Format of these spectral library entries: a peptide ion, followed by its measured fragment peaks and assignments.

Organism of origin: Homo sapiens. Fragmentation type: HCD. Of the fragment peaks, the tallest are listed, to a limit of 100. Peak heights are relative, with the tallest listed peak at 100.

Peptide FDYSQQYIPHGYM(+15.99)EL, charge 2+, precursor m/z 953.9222
	862.380  100.0 = y7
	136.076  42.7 = imm. Y
	263.104  30.0 = b2
	798.379  28.0 = y7-CH4SO
	975.463  26.1 = y8
	1138.533  16.5 = y9
	120.081  16.2 = imm. F
	426.166  15.7 = b3
	1249.564  15.5 = y10-NH3
	765.330  15.4 = y6
	844.371  13.8 = y7-H2O
	731.281  11.2 = internal-PHGYM(+15.99)E
	251.103  9.8 = internal-YS
	602.241  9.3 = internal-PHGYM(+15.99)
	911.465  9.2 = y8-CH4SO
	780.373  9.1
	495.189  8.3 = b4-H2O
	1482.676  6.8 = y12 isotope
	623.251  5.0 = b5-H2O
	243.135  5.0 = y2-H2O
	769.316  4.7 = b6
	344.157  4.7 = internal-SQQ
	408.182  4.7 = y3
	701.328  4.5 = y6-CH4SO
	932.382  4.5 = b7
	216.099  4.5 = internal-SQ
	513.199  4.4 = b4
	1481.682  4.3 = y12
	1377.622  4.0 = y11-NH3
	1266.589  4.0 = y10
	403.161  3.9
	775.311  3.8
	1185.573  3.8
	235.120  3.6 = internal-PH
	752.297  3.5 = b6-NH3
	751.306  3.4 = b6-H2O
	641.256  3.4 = b5
	257.127  3.3 = internal-QQ
	507.223  3.1 = internal-YSQQ
	455.204  3.0 = internal-PHGY
	129.103  3.0
	625.263  2.9
	404.663  2.9
	702.349  2.8
	361.151  2.7
	223.107  2.6 = internal-YS-CO
	279.099  2.6 = internal-DY
	235.107  2.6 = a2
	634.218  2.5
	642.275  2.5
	110.072  2.5 = imm. H
	292.132  2.4 = internal-QY
	606.248  2.3
	217.098  2.2
	380.162  2.1
	388.191  2.1
	264.308  1.8
	275.974  1.8
	209.606  1.7
	160.504  1.6
	200.525  1.6
	240.098  1.6
	172.801  1.5
	120.074  1.5
	138.481  1.3
	113.925  1.2
Match probability: 0.99

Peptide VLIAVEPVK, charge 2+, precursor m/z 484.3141
	185.165  100.0 = a2
	343.234  90.9 = y3
	755.467  80.2 = y7
	642.382  68.2 = y6
	213.160  54.0 = b2
	643.307  34.6
	571.345  26.7 = y5
	454.267  21.0 = y4-H2O
	771.379  21.0
	434.720  18.6
	226.119  16.9
	147.113  16.9 = y1
	169.134  15.7 = internal-PV-CO
	155.082  14.7
	699.440  13.6
	496.251  13.4
	197.129  12.2 = internal-PV
	185.130  10.7 = internal-IA
	754.354  10.6
	127.087  9.4
	129.102  9.4 = y1-H2O
	199.181  9.2 = internal-LI-CO
	472.278  9.1 = y4
	120.081  8.3
	426.206  7.9
	157.134  7.3 = internal-IA-CO
	130.086  7.2 = y1-NH3
	377.187  6.1
	175.119  5.9
	868.576  5.6
	643.405  5.6
	325.223  5.3 = y3-H2O
	284.198  5.2 = internal-IAV
	246.181  5.1 = y2
	868.399  5.1
	115.087  4.8
	215.139  4.8
	171.113  4.4 = internal-AV
	198.123  3.9
	243.134  3.8
	227.175  3.6 = internal-LI
	229.118  3.6 = internal-VE
	326.245  3.6 = b3
	201.123  3.4 = internal-VE-CO
	281.222  3.4
	422.238  3.4
	262.151  3.3
	326.172  3.1 = internal-VEP
	309.157  3.0
	725.501  2.9
	239.175  2.9
	753.367  2.8
	413.238  2.8 = internal-IAVE
	409.219  2.7
	373.186  2.7
	327.167  2.5
	143.118  2.4 = internal-AV-CO
	465.807  2.3
	300.156  2.2 = internal-AVE
	645.331  2.1
	535.323  2.1
	553.333  2.1 = y5-H2O
	625.310  2.1
	869.557  2.1
	136.076  2.0
	626.433  1.9
	440.253  1.9
	409.819  1.9
	626.302  1.9
	510.294  1.8
	350.223  1.8
	240.171  1.7
	513.349  1.7
	231.113  1.6
	303.204  1.6
	602.388  1.6
	110.071  1.6
	648.344  1.6
	385.245  1.5
	391.807  1.5
	609.361  1.5
	183.150  1.5
	158.092  1.5
	280.165  1.5
	268.166  1.4
	869.424  1.4
	245.124  1.4
	228.172  1.4 = y2-H2O
	397.281  1.4 = b4
	397.208  1.4 = internal-AVEP
	392.192  1.4
	244.165  1.3
	227.102  1.2 = internal-EP
	545.328  1.2
	308.159  1.2 = internal-VEP-H2O
Match probability: 0.99

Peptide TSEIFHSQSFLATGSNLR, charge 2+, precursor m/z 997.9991
	1280.658  100.0 = y12
	1417.717  50.8 = y13
	709.361  41.5 = y13 2+
	988.997  37.0 = p-H2O 2+
	1065.570  35.7 = y10
	1193.628  35.2 = y11
	318.129  32.5 = b3
	1564.787  30.1 = y14
	975.513  26.4
	718.384  25.9 = y7
	782.896  24.1 = y14 2+
	715.341  23.7 = b6
	647.347  20.9 = y6
	300.119  19.7 = b3-H2O
	431.213  18.7 = b4
	978.541  18.5 = y9
	687.346  18.2 = a6
	831.465  18.1 = y8
	802.369  16.0 = b7
	700.359  15.2 = y13-H2O 2+
	546.297  12.3 = y5
	839.437  11.4 = y15 2+
	983.003  11.3
	285.135  10.6 = internal-FH
	175.119  9.2 = y1
	930.439  8.8 = b8
	774.392  8.7 = y14-H2O 2+ isotope
	1017.463  8.2 = b9
	982.504  7.6
	403.216  7.5 = a4
	988.514  7.4
	578.284  7.4 = b5
	1004.383  7.2
	904.464  6.5 = y16 2+ isotope
	980.488  6.5
	912.422  6.4 = b8-H2O
	1348.651  6.3 = b12
	1277.614  6.2 = b11
	189.087  6.0 = b2
	1450.692  6.0
	560.270  5.8 = b5-H2O
	1176.605  5.7 = y11-NH3
	1164.529  5.7 = b10
	1167.604  5.6
	966.990  5.5
	1262.643  5.5 = y12-H2O
	945.478  5.4
	773.892  5.3 = y14-H2O 2+
	1400.674  5.3
	550.287  5.2 = a5
	171.076  5.0 = b2-H2O
	784.367  4.9 = b7-H2O
	894.959  4.6 = y16-H2O 2+
	903.964  4.5 = y16 2+
	697.329  4.4 = b6-H2O
	1067.563  4.3
	225.097  4.2 = internal-HS
	465.197  4.0
	257.140  4.0 = internal-FH-CO
	830.427  3.9 = y15-H2O 2+
	682.363  3.9
	1146.524  3.8 = b10-H2O
	489.277  3.7 = y4
	1349.625  3.2
	979.995  2.3
	947.481  2.3 = y17 2+
	732.408  2.2
	1175.621  2.1 = y11-H2O
	1151.438  2.1
	944.971  2.1
	731.909  2.0
	533.258  2.0
	1547.765  2.0 = y14-NH3
	1320.676  2.0
	398.219  1.9 = internal-IFH
	902.431  1.9 = b17-NH3 2+
	757.343  1.9
	1136.534  1.9 = a10
	1399.611  1.8
	1239.570  1.8
	925.416  1.8
	1629.650  1.8
	372.165  1.7 = internal-FHS
	1245.617  1.7
	402.246  1.7 = y3
	956.522  1.7
	695.375  1.7
	670.321  1.7
	960.479  1.7
	857.444  1.7
	1130.536  1.7
	197.128  1.6
	1124.619  1.6
	353.158  1.6 = internal-HSQ
	447.189  1.6
	243.134  1.6 = internal-EI
	938.491  1.6
	330.165  1.6 = internal-SEI
	1279.645  1.6
	1364.696  1.6
Match probability: 0.99

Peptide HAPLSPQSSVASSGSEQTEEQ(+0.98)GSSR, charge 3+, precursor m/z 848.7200
	894.378  100.0 = y8
	435.218  91.9
	662.825  80.0
	209.104  74.7 = b2
	887.439  72.0 = b9-H2O
	506.275  71.3 = b5
	444.225  64.8 = b9-H2O 2+
	535.250  62.2 = y5
	493.760  62.0 = b10-H2O 2+
	793.341  61.2 = y7
	1295.548  60.9 = y12
	664.293  59.1 = y6
	1075.558  57.0 = b11
	406.208  53.5 = y4
	366.198  50.2 = b7 2+
	1004.539  42.8
	1022.446  42.7 = y9
	1238.521  28.1 = y11
	488.264  27.1 = b5-H2O
	905.454  26.4 = b9
	640.842  25.9
	618.781  23.7
	1540.640  22.7 = y15
	732.393  20.6
	521.247  20.4
	419.244  20.1 = b4
	262.152  20.0 = y2
	652.333  19.9
	1470.594  19.4
	1469.618  19.3 = y14
	771.790  18.5
	1526.757  16.9
	349.188  16.8 = y3
	837.049  16.5
	1708.773  16.2
	775.306  15.5
	418.668  14.7
	407.204  14.2
	409.711  14.1 = b8 2+
	1490.686  14.1
	785.790  13.6
	181.110  13.3 = a2
	226.120  12.8 = internal-PQ
	367.181  12.4
	302.067  10.4
	276.449  9.7
	151.673  9.5
	164.520  8.7
Match probability: 0.99

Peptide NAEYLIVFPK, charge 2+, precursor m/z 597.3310
	120.081  100.0 = imm. F
	158.092  87.4 = a2
	136.075  84.9 = imm. Y
	244.164  81.2 = y2
	186.087  80.4 = b2
	391.233  64.8 = y3
	315.129  51.3 = b3
	879.540  47.2 = y7
	603.383  45.9 = y5
	175.119  41.7
	716.480  37.9
	147.113  37.4 = y1
	102.055  34.2 = imm. E
	129.102  33.5 = y1-H2O
	141.066  33.1
	143.117  32.0
	478.865  31.2
	201.123  31.0
	199.180  29.9 = internal-LI-CO
	1008.561  27.2
	185.164  26.8 = internal-IV-CO
	227.174  25.5 = internal-LI
	173.128  25.1
	601.361  24.6
	223.144  22.2
	101.071  22.0
	827.530  21.6
	171.113  20.3
	372.117  19.6
	157.133  13.2
	726.372  12.9
	872.479  12.8
	560.276  12.3
	130.086  12.0 = y1-NH3
	715.437  11.4
	130.065  10.8
	880.524  10.7
	673.355  10.5
	187.108  10.4
	167.153  10.2
	157.097  9.9
	490.301  9.9 = y4
	201.087  9.8 = internal-AE
	128.071  9.8
	1089.594  9.7
	803.410  9.7
	226.154  9.4 = y2-H2O
	975.445  9.4
	215.138  9.4
	605.323  9.4
	183.112  9.2
	169.061  9.0 = b2-NH3
	218.058  9.0
	223.106  8.8
	704.376  8.7
	169.134  8.7
	770.410  8.4
	242.150  8.3
	546.256  8.3
	555.890  8.3
	714.452  8.2
	211.144  8.2
	507.267  8.1
	326.244  8.1 = internal-LIV
	104.053  7.9
	265.121  7.9
	577.302  7.9
	545.301  7.8
	213.158  7.8 = internal-IV
	487.212  7.7
	360.194  7.7
	737.393  7.7
	187.144  7.7
	489.301  7.6
	478.183  7.6
	256.091  7.3
	228.097  7.3
	821.458  7.2
	298.101  7.1 = b3-NH3
	295.145  7.1
	717.471  7.0
	594.273  7.0
	906.450  7.0
	133.043  6.9
	359.240  6.9
	219.113  6.9
	233.164  6.9
	200.139  6.7
	229.119  6.7
	183.150  6.6
	249.160  6.6 = internal-YL-CO
	588.301  6.5
	233.091  6.5
	277.155  6.5 = internal-YL
	496.875  6.4
	519.285  6.4
	115.086  6.3
	200.105  6.3
	113.070  6.2
	185.128  6.2
Match probability: 0.99